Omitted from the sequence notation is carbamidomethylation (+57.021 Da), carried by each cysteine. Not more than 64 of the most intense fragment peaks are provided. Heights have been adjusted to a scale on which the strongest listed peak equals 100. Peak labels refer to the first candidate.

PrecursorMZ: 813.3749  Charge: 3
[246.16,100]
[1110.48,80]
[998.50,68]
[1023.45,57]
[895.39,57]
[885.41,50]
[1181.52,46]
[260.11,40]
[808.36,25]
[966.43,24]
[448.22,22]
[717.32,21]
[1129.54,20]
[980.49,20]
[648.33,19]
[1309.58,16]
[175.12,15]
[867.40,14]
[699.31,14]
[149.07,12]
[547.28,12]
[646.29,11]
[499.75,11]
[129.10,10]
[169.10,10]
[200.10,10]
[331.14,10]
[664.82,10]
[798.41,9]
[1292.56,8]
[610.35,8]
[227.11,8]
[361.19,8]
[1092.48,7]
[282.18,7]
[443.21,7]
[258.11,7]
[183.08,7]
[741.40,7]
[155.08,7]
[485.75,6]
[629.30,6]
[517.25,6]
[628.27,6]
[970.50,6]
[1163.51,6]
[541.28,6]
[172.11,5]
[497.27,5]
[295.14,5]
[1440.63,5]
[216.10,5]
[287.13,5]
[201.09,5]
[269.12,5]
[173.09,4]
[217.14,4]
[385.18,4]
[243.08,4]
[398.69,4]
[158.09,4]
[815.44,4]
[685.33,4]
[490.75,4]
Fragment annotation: y2 at 246.16; y11 at 1110.48; b10 at 998.50; y10 at 1023.45; y8 at 895.39; b9 at 885.41; y12 at 1181.52; int(MQ) at 260.11; y7 at 808.36; y9 at 966.43; y4 at 448.22; b7 at 717.32; b11 at 1129.54; b10-H2O at 980.49; y6 at 648.33; y13 at 1309.58; y1 at 175.12; b9-H2O at 867.40; b7-H2O at 699.31; y5 at 547.28; b6 at 646.29; b10++ at 499.75; int(AP) at 169.10; int(QA) at 200.10; int(MQA) at 331.14; b13++ at 664.82; y13-NH3 at 1292.56; y3 at 361.19; y11-H2O at 1092.48; int(PAI) at 282.18; b9++ at 443.21; b3 at 258.11; b2-H2O at 183.08; b12++ at 629.30; b5 at 517.25; b6-H2O at 628.27; a10 at 970.50; y12-H2O at 1163.51; int(PAIMQ) at 541.28; int(QA-CO) at 172.11; y14 at 1440.63; y4-NH3++ at 216.10; int(QAS) at 287.13; b2 at 201.09; int(QAS-H2O) at 269.12; a2 at 173.09; b8-H2O++ at 398.69; y1-NH3 at 158.09; b10-H2O++ at 490.75
Peptide matches:
- EAGMKEAPAIMQASGASCTVSDAR: 99%
Species: Caulobacter vibrioides | Precursor neutral mass: 2437.103 Da | Order not fixed by the main ion series: E1-A2, M4-K5, P8-A9

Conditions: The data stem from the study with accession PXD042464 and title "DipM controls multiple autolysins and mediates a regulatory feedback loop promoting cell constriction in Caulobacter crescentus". Taxon: Caulobacter vibrioides. The study maps protein interaction partners of the cell-division regulator DipM and its autolysin targets in Caulobacter crescentus by crosslinking co-immunoprecipitation and mass spectrometry. These runs belong to the SdpA-FLAG bait experiment, in which the FLAG-tagged lytic transglycosylase SdpA is compared with an untagged SdpA control strain. The sample: strain: NA1000 derivative; material: cells; extract: anti-FLAG co-immunoprecipitation after formaldehyde crosslinking. Cleaved with trypsin. How were the spectra acquired? On Q Exactive Plus, using HCD.